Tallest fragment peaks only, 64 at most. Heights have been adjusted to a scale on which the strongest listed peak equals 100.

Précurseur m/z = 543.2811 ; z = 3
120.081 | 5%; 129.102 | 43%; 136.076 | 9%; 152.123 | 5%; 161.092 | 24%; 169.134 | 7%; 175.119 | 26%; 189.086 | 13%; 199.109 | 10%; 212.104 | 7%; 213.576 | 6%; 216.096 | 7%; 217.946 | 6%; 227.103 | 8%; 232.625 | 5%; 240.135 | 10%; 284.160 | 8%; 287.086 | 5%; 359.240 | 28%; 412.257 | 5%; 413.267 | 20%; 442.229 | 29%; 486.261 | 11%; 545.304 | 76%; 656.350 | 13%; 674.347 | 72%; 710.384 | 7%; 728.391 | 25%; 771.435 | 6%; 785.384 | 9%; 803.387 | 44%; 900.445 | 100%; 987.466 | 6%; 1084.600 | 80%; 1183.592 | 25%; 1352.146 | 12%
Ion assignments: y_1 +R at 175.12; y_3 +AL at 359.24; y_5 +GE at 545.30; y_6 +E at 674.35; y_7 +E at 803.39; y_8 +P at 900.45; y_9 +S at 987.47; y_11 +PV at 1183.59; y_12^2 +K at 656.35; b_2 +TS at 189.09; b_7 at 728.39; y_7-H2O at 785.38; b_7-H2O at 710.38; a_2 at 161.09; int(PE-CO) at 199.11; int(SQ) at 216.10; int(PE) at 227.10; int(PVS) at 284.16; int(KPVS) at 412.26
ID: TSQKPVSPEEGEALR (very strong)
Mods: none
Molecular formula: C68H114N20O26
Calculated mass: 1626.8213 Da
Precursor error: +0.1 ppm
Protein's organism: Sordaria macrospora
Residues whose order the peaks leave open: T1-S2, P5-V6, G11-E12, A13-L14

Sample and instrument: The origin of the sample is Sordaria macrospora. Experimental condition: material: mycelium; medium: biomalt maize medium (BMM), liquid; time: 3 days growth; extract: anti-TagRFP-T pulldown, in-gel tryptic digest. Cleavage enzyme: trypsin. Instrument | Q Exactive HF. Note that fragments of known charge are reported as if singly charged.